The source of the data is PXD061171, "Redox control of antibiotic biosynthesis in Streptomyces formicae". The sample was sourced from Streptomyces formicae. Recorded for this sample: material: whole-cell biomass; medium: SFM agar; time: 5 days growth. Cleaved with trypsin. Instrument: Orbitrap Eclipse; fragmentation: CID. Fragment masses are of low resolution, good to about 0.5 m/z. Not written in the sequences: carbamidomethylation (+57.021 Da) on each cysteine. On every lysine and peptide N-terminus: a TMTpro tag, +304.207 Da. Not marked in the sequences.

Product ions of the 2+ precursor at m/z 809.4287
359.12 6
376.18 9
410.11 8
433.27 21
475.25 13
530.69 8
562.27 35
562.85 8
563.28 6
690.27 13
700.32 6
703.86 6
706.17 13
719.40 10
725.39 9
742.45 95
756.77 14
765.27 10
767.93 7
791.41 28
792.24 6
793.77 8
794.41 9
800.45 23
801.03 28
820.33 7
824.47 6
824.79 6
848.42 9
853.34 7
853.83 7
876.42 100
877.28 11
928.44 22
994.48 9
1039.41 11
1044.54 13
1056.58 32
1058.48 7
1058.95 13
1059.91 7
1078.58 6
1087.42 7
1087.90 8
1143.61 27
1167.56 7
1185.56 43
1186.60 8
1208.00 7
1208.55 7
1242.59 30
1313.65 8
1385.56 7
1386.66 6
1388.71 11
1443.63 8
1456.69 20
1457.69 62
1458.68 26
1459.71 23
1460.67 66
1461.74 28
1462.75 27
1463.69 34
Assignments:
* 376.18 = y4
* 475.25 = y5
* 742.45 = y8
* 928.44 = y10
* 1056.58 = y11
* 1185.56 = y12
* 433.27 = b1
* 562.27 = b2
* 690.27 = b3
* 876.42 = b5
* 1044.54 = b7
* 1143.61 = b8
* 1242.59 = b9
* 1386.66 = b11
* 1443.63 = b12
* 359.12 = y4-NH3
* 725.39 = y8-NH3
* 1039.41 = y11-NH3
* 1167.56 = y12-H2O
* 719.40 = a4
* 848.42 = a5
* 800.45 = parent-H2O²⁺
* 877.28 = b5 iso1
* 1186.60 = y12 iso1
Best candidate: QEQGEPAVVSGGR
Estimated probability: 99%
Formula: C61[13C]7H113N19[15N]2O24
Calculated monoisotopic mass: 1616.8443 Da
Precursor mass error: -0.9 ppm
Intensity explained: 49%
Backbone bonds with an ion: 9 of 12
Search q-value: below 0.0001
Protein: Polysaccharide chain length determinant N-terminal domain-containing protein (KY5_0163c, A0A291Q0G5)
Residues: 371-383
Organism: Streptomyces formicae
Observed mass: 1616.843 Da